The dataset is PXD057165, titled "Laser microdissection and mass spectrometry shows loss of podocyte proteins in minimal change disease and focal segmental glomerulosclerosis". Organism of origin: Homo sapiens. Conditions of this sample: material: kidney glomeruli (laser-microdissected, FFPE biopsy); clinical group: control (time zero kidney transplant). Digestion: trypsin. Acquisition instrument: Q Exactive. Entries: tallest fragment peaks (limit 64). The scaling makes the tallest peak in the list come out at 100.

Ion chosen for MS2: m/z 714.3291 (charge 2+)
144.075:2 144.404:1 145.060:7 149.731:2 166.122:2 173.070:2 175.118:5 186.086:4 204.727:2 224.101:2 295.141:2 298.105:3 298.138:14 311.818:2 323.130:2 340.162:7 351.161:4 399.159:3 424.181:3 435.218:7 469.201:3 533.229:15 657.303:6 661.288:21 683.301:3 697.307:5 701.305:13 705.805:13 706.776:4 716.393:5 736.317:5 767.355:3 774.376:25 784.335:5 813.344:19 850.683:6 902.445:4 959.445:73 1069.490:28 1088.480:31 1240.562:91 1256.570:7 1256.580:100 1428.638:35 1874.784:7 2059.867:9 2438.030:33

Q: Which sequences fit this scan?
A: [+57.0215]-GGPAEGQLQENDR
Certainty: probable

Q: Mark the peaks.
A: 144.075: a2, 175.118: y1, 186.086: internal GQ, 298.138: internal PAE, 340.162: b4, 469.201: b5, 533.229: y4, 657.303: y12++, 661.288: y5, 705.805: precursor-NH3++, 767.355: b8, 774.376: y6, 902.445: y7, 959.445: y8, 1088.480: y9, 1256.580: y11

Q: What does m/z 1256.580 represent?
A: The annotation at m/z 1256.580 is y11, which stands for the last 11 residues (PAEGQLQENDR), charge 1+.